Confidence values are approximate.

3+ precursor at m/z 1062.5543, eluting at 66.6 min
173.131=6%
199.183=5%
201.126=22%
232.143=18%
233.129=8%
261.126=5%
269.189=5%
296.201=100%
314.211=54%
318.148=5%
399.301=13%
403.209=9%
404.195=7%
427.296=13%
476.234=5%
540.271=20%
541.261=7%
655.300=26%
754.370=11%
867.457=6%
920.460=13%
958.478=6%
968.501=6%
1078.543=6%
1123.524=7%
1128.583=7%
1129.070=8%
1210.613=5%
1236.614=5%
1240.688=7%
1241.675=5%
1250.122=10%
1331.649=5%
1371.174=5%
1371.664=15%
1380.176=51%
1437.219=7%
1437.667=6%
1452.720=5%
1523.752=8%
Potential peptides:
1) LSILPYGWTFEELLANQNQTLVNHGN[Deamidated]GR (uncertain)
2) LSILPYGWTFEELLANQNQTLVN[Deamidated]HGNGR (uncertain)
Observed mass: 3184.641 Da
Identified fragments (first sequence): 232.143 = y2; 404.195 = y4; 541.261 = y5; 655.300 = y6; 754.370 = y7; 867.457 = y8; 968.501 = y9; 1210.613 = y11; 1452.720 = y13; 1523.752 = y14; 1250.122 = y22(2+); 1331.649 = y23(2+); 1380.176 = y24(2+); 201.126 = b2; 314.211 = b3; 427.296 = b4; 1078.543 = y10-H2O; 540.271 = y10-NH3(2+); 1371.174 = y24-H2O(2+); 1371.664 = y24-NH3(2+); 296.201 = b3-H2O; 173.131 = a2; 399.301 = a4; 233.129 = int. PY-CO; 261.126 = int. PY; 318.148 = int. PYG

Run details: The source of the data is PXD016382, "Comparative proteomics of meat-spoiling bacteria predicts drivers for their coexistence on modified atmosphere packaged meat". Sample details: material: bacterial cells; medium: meat simulation medium; time: exponential growth phase. Protease used: trypsin. Setup: Q Exactive HF-X, HCD.